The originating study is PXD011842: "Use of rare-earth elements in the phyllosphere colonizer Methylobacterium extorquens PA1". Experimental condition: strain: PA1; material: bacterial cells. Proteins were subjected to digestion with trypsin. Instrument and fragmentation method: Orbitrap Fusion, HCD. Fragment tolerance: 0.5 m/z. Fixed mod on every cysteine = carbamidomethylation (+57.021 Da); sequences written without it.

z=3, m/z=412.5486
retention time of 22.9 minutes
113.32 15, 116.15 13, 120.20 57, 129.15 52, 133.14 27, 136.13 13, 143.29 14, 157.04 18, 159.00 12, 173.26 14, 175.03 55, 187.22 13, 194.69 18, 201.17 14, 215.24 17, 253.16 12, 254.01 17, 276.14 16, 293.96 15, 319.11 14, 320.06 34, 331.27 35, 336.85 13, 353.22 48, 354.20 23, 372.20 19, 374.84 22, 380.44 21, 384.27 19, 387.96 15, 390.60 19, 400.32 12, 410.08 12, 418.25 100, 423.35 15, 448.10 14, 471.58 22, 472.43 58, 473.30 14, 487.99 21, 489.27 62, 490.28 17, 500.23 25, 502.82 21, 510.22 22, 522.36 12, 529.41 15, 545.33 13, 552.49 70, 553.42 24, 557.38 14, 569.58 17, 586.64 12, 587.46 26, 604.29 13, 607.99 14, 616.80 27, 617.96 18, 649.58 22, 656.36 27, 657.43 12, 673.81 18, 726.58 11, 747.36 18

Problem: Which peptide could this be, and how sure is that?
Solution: {"RPVFSCASGVR": 0.99}

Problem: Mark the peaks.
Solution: 120.20 -> imm. F, 129.15 -> a(1), 175.03 -> y(1), 331.27 -> y(3), 353.22 -> b(3), 418.25 -> y(4), 489.27 -> y(5), 490.28 -> y(5) isotope, 500.23 -> b(4), 587.46 -> b(5), 747.36 -> b(6)

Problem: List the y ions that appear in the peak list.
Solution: y1, y3, y4 and y5.

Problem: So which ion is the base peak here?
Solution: It is y(4) at m/z 418.25: the last 4 residues (SGVR), charge 1+.

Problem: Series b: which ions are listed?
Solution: b3, b4, b5 and b6.

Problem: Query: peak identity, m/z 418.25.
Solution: m/z 418.25 = y(4); the last 4 residues (SGVR), charge 1+.